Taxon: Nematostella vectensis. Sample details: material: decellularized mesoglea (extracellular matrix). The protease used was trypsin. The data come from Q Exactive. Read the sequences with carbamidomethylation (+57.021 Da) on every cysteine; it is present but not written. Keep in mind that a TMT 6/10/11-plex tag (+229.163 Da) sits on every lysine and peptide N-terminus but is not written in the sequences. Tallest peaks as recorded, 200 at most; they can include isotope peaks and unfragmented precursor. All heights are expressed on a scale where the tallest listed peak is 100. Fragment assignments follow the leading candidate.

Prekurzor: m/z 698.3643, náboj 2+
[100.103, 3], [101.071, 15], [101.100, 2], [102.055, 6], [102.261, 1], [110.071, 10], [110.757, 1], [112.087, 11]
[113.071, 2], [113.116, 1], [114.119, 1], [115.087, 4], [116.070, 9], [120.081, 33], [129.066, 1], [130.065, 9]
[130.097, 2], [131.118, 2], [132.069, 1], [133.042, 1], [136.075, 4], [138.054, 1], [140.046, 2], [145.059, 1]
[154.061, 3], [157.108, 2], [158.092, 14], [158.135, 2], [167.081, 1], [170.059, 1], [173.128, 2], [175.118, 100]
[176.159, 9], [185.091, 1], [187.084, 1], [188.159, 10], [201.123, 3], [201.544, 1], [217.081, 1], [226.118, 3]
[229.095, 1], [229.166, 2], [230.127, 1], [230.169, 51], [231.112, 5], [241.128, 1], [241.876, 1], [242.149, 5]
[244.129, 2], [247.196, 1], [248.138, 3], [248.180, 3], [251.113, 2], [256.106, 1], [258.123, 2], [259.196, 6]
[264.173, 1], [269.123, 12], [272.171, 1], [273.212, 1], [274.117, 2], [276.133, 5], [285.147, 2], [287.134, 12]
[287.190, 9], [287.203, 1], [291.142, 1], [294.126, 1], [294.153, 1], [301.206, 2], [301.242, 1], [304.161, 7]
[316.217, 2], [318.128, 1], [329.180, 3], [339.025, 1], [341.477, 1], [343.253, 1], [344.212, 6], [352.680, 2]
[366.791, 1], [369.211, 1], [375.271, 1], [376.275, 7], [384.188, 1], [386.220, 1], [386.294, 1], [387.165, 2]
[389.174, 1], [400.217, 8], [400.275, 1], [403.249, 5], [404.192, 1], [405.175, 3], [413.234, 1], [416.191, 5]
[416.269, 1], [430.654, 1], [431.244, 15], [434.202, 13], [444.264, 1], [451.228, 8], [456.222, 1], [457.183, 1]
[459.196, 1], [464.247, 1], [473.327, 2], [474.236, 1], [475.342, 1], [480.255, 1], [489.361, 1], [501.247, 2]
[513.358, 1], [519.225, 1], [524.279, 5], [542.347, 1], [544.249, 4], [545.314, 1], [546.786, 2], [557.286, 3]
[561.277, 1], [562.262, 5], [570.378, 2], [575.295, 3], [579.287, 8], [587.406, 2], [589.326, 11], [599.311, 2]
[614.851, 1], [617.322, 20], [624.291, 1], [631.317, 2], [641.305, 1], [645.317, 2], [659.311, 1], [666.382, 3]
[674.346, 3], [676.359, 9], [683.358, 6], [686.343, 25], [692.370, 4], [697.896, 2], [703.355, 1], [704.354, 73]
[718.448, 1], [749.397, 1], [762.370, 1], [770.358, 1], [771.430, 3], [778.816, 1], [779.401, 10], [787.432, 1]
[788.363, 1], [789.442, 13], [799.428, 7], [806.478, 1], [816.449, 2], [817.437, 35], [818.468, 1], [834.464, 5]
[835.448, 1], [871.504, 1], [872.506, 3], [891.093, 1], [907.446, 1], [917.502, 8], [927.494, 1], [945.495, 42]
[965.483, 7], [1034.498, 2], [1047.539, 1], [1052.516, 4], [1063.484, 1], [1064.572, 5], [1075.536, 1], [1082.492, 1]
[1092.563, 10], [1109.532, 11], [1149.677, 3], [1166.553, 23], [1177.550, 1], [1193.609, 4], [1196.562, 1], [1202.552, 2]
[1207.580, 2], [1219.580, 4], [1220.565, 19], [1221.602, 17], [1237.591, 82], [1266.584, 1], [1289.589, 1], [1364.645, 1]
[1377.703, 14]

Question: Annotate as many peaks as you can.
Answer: y1 +R at 175.12 | y2 +E at 304.16 | y3 +F at 451.23 | y4 +Q at 579.29 | y5 +I at 692.37 | y6 +S at 779.40 | y7 +W at 965.48 | y8 +S at 1052.52 | y9 +G at 1109.53 | b1 +G at 287.19 | b2 +G at 344.21 | b3 +S at 431.24 | b4 +W at 617.32 | b5 +S at 704.35 | b6 +I at 817.44 | b7 +Q at 945.50 | b8 +F at 1092.56 | b9 +E at 1221.60 | y1-H2O at 157.11 | y1-NH3 at 158.09 | y2-NH3 at 287.13 | y3-NH3 at 434.20 | y4-H2O at 561.28 | y4-NH3 at 562.26 | y6-NH3 at 762.37 | y7-H2O(2+) at 474.24 | y8-H2O at 1034.50 | b3-H2O at 413.23 | b4-H2O at 599.31 | b5-H2O at 686.34 | b6-H2O at 799.43 | b8-NH3 at 1075.54 | a1 at 259.20 | a2 at 316.22 | a3 at 403.25 | a4 at 589.33 | a5 at 676.36 | a6 at 789.44 | a7 at 917.50 | a8 at 1064.57 | a9 at 1193.61 | internal GS at 145.06 | internal SI-CO at 173.13 | internal SI at 201.12 | internal IQ at 242.15 | internal QF-CO at 248.14 | internal SW-H2O at 256.11 | internal SW at 274.12 | internal QF at 276.13 | internal SIQ at 329.18 | internal QFE-H2O at 387.17 | internal QFE at 405.18 | imm Q at 101.07 | imm E at 102.06 | imm R-NH3 at 112.09 | imm F at 120.08 | tag ion at 230.17

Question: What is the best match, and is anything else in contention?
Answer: GGSWSIQFER - very strong

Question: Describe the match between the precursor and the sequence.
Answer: The error is -0.4 ppm relative to the theoretical m/z of 698.3646.

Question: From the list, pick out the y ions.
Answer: y1, y2, y3, y4, y5, y6, y7, y8 and y9.

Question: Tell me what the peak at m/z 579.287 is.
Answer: m/z 579.287 is assigned as y4, that is, the last 4 residues (QFER), charge 1+.

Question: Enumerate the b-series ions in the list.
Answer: b1, b2, b3, b4, b5, b6, b7, b8 and b9.